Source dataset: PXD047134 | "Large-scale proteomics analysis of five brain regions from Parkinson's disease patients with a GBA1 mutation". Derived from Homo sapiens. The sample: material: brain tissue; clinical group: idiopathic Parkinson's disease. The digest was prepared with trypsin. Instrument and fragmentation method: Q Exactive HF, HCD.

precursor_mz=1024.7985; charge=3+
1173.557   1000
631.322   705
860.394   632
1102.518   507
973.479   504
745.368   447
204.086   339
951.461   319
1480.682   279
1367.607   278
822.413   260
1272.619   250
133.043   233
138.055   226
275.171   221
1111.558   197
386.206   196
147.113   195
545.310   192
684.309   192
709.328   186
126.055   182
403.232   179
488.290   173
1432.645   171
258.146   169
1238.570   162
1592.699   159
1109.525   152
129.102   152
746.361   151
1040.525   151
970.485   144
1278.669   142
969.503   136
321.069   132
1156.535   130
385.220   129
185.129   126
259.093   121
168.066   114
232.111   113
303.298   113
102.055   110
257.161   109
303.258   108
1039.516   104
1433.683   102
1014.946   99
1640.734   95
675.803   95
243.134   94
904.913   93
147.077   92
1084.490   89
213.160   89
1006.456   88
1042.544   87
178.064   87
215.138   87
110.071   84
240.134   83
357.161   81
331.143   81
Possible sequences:
1. ASHLGNELEGTEELC(+57.02)C(+57.02)VAELDNPMQQK: 0.99
PTMs: carbamidomethylation on C15 and carbamidomethylation on C16
Molecular formula: C125H202N36O48S3
Theoretical neutral mass: 3071.3634 Da
Bonds covered: 18 of 26
From protein: Phospholipid transfer protein C2CD2L (C2CD2L, O14523)
Location: 295-321
Taxon: Homo sapiens
Neutral mass: 3071.374 Da
Explained peaks: 102.055 is Imm-E | 110.071 is Imm-H | 129.102 is y1-H2O | 133.043 is Imm-C(cam) | 147.113 is y1 | 215.138 is int EL-CO | 243.134 is int EL | 257.161 is y2-H2O | 258.146 is y2-NH3 | 259.093 is int EE | 275.171 is y2 | 321.069 is int C(+57.02)C(+57.02) | 331.143 is int C(+57.02)VA | 357.161 is int PMQ | 385.220 is y3-H2O | 386.206 is y3-NH3 | 403.232 is y3 | 631.322 is y5 | 675.803 is b13-NH3^2 | 684.309 is b13^2 | 709.328 is b7 | 745.368 is y6 | 822.413 is b8 | 860.394 is y7 | 951.461 is b9 | 973.479 is y8 | 1102.518 is y9 | 1109.525 is b11 | 1156.535 is y10-NH3 | 1173.557 is y10 | 1238.570 is b12 | 1272.619 is y11 | 1367.607 is b13 | 1432.645 is y12 | 1480.682 is b14 | 1592.699 is y13 | 1640.734 is b15